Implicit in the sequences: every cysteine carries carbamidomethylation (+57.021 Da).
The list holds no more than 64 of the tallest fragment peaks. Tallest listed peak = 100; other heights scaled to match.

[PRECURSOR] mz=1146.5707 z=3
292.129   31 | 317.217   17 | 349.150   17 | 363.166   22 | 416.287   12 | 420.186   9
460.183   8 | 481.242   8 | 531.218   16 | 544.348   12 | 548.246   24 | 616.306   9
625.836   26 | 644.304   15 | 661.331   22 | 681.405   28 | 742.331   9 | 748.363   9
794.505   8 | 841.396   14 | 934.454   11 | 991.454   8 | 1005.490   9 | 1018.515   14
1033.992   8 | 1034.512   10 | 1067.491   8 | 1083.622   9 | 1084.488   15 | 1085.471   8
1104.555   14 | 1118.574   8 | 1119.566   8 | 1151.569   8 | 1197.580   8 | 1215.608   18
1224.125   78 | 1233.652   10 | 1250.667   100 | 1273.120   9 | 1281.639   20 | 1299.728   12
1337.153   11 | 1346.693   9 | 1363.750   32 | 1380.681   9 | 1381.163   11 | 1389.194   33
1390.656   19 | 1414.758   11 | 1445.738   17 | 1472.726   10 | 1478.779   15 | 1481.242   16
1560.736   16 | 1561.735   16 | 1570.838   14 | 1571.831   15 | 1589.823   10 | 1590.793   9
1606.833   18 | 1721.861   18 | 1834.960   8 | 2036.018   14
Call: GQYQALSQDPNSLSNLDQDLPNNMIHQVAVK - strong
Monoisotopic mass: 3436.6681 Da; Precursor error: +6.4 ppm; Bonds covered: 19 of 30
Ion assignments:
292.13,internal-QY
317.22,y3
349.15,b3
363.17,internal-YQA
416.29,y4
420.19,internal-QYQ
460.18,b4-17
531.22,b5-17
544.35,y5
548.25,b5
625.84,y11^2
644.30,b6-17
661.33,b6
681.41,y6
748.36,b7
991.45,b9
1018.52,y18^2
1118.57,y20^2
1215.61,y22-17^2
1224.13,y22^2
1233.65,y11-17
1250.67,y11
1273.12,y23-17^2
1281.64,y23^2
1337.15,y24-17^2
1363.75,y12
1380.68,y25-17^2
1389.19,y25^2
1445.74,y26^2
1472.73,y27-17^2
1478.78,y13
1481.24,y27^2
1589.82,y14-17
1606.83,y14
1721.86,y15
1834.96,y16
2036.02,y18

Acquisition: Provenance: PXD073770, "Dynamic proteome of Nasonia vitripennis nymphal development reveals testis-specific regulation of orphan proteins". In terms of species, the sample is from Nasonia vitripennis. Proteolytic enzyme: trypsin. Instrument | Q Exactive HF.